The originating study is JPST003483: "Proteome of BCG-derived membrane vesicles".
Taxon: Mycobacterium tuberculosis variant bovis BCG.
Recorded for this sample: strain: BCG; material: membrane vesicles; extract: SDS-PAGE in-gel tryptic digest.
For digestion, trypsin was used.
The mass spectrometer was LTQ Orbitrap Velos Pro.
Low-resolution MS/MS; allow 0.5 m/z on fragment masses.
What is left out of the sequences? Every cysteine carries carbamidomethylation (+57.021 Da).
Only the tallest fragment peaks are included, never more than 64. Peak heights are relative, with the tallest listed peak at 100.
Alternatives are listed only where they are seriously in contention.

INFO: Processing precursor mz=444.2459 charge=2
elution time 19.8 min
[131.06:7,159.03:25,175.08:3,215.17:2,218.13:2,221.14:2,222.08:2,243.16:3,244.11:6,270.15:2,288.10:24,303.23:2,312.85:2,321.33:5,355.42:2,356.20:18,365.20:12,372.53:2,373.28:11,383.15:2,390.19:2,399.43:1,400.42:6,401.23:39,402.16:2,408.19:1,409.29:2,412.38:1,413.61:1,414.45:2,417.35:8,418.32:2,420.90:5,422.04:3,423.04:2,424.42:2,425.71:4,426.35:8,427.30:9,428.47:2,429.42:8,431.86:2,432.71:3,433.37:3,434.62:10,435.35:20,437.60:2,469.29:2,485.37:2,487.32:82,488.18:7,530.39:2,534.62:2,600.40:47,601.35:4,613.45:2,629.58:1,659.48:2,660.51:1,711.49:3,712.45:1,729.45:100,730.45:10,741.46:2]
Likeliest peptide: SAEIPATAK
Certainty: confident, 99%
Modified residues: none | Formula: C38H66N10O14 | Monoisotopic mass: 886.4760 Da | Backbone bonds with an ion: 4 of 8 | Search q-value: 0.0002 | Neutral mass: 886.477 Da | Residues whose order the peaks leave open: S1-A2, P5-A8
Fragment matches:
y7 729.45
y5 487.32
y6 600.40
b4 401.23
b2 159.03
b3 288.10
parent-18^2 435.35
y7-18^2 356.20
y7^2 365.20
y4-17 or a4 373.28
y7 M+1 730.45
y5 M+1 488.18
a2 131.06
y6 M+1 601.35
y7-18 711.49
b4 M+1 402.16
b4-18 383.15
b8 741.46